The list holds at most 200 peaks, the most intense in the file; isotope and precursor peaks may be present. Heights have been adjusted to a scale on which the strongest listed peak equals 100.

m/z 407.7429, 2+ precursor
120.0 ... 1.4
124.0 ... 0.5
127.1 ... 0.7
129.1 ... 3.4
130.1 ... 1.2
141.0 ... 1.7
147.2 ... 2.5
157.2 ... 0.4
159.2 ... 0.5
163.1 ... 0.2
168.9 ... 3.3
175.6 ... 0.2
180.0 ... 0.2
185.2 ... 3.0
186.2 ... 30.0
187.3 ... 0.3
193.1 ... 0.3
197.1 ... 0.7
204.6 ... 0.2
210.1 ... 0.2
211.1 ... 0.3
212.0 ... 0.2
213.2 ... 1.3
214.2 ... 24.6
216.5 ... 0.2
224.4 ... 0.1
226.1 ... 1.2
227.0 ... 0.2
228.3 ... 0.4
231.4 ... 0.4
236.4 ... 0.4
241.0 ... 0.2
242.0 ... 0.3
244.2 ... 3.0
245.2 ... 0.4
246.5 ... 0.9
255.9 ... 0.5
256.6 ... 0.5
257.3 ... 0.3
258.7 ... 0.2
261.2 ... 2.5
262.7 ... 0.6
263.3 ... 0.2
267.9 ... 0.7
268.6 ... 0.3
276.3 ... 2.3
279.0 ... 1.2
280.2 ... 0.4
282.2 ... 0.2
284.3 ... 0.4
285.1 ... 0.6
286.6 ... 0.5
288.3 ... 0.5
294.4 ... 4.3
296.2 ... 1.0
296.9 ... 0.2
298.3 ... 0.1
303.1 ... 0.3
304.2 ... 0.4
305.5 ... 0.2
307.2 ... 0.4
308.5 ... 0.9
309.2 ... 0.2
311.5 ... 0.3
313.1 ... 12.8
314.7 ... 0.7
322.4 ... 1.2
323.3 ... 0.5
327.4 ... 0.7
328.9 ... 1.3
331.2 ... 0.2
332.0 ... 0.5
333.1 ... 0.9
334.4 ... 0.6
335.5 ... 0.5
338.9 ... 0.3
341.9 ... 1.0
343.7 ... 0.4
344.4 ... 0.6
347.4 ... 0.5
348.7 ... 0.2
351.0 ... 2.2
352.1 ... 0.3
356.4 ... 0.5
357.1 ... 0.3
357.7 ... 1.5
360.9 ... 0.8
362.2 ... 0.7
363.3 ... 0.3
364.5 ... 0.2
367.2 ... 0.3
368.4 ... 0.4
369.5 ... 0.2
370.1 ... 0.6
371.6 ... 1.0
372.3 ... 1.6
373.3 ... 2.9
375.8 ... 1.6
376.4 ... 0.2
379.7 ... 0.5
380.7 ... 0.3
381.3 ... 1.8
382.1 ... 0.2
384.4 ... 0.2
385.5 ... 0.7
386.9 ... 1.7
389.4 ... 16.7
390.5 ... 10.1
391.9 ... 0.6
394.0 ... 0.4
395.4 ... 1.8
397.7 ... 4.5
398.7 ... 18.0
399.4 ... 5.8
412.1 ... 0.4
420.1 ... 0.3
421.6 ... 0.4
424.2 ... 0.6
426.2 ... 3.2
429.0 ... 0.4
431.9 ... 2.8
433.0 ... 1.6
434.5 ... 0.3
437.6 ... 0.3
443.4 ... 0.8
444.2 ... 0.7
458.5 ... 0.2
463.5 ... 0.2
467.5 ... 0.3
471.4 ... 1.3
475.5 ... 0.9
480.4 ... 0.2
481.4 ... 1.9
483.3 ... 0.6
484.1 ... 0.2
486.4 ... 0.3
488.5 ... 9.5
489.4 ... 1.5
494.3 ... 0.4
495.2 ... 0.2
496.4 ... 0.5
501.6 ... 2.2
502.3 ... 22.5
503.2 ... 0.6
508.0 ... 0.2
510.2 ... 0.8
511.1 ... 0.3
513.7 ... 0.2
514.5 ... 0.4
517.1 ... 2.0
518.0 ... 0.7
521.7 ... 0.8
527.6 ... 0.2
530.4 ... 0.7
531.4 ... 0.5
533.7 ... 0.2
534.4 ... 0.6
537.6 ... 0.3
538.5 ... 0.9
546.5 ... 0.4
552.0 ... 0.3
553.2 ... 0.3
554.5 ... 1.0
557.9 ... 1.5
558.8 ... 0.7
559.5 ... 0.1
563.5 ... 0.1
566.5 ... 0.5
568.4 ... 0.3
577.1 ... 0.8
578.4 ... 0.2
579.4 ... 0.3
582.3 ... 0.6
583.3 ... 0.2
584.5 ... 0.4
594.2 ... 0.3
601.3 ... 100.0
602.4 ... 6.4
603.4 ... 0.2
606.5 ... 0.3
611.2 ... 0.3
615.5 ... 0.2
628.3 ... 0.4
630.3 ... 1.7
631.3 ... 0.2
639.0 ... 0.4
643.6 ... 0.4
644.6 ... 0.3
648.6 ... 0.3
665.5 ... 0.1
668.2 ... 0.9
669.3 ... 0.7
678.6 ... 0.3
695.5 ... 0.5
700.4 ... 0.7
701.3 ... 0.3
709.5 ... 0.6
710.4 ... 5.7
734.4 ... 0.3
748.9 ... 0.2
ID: NVVLQNK 0.99
PTMs: none
Molecular formula: C35H63N11O11
Matched intensity: 62%
Bond coverage: 6 of 6
Neutral mass: 813.471 Da
Order taken from the database: none
Labelled peaks: 129.1 y1-H2O, 147.2 y1, 186.2 a2, 214.2 b2, 244.2 y2-NH3, 261.2 y2, 313.1 b3, 351.0 y6++, 389.4 y3, 398.7 prec-H2O++, 426.2 b4, 502.3 y4, 503.2 y4 isotope, 601.3 y5, 602.4 y5 isotope

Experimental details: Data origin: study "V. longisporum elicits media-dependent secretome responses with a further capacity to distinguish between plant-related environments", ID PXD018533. Sample species: Verticillium longisporum. Recorded for this sample: strain: Vl43; material: culture supernatant (exoproteome); medium: simulated xylem medium; time: 4 days in test medium after 4 days pre-culture. Digestion was done with trypsin. Instrument: LTQ Orbitrap Velos (fragmentation by CID). Fragments were measured at unit resolution, so match them within 0.5 m/z.